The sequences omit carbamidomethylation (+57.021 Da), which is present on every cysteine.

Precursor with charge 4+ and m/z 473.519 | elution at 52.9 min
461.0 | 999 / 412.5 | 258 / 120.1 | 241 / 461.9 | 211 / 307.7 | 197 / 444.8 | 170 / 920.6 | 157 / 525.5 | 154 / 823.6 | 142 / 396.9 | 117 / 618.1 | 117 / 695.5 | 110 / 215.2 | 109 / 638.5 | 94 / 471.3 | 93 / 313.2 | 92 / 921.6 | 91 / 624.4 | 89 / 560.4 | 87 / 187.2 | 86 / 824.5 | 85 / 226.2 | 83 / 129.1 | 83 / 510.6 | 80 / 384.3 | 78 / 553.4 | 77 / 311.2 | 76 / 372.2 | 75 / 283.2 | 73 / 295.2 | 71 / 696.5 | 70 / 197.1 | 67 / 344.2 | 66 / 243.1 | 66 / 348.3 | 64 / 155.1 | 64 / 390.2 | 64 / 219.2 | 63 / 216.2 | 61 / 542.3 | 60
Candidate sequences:
1. ELFVAPSQVPGAAAHLRK (firm, 99%)
Modifications: none
Theoretical neutral mass: 1890.0476 Da
Bond coverage: 10 of 17
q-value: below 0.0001
Protein: Rhoptry protein ROP14 (ROP14, A0A125YXB1)
Organism: Toxoplasma gondii
Order not shown by the fragments: E1-L2, V4-A5, S7-Q8, G11-A12, H15-K18
Fragment ions: 461.0 (y9²⁺), 412.5 (y8²⁺ or y12³⁺), 120.1 (Imm-F), 307.7 (y9³⁺), 444.8 (y13³⁺), 920.6 (y9), 823.6 (y8), 618.1 (y12²⁺), 695.5 (y6), 215.2 (a2), 471.3 (b4-H2O), 921.6 (y9 iso1), 624.4 (y5), 560.4 (b5), 824.5 (y8 iso1), 510.6 (y10²⁺), 553.4 (y4), 372.2 (b3-H2O), 243.1 (b2), 348.3 (y6²⁺), 390.2 (b3), 542.3 (b5-H2O)

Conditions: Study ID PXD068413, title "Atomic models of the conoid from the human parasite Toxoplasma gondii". The analysed material came from Toxoplasma gondii. Enzymatic digestion was performed using trypsin. Spectrometer: Orbitrap Eclipse. Fragment masses are of low resolution, good to about 0.5 m/z.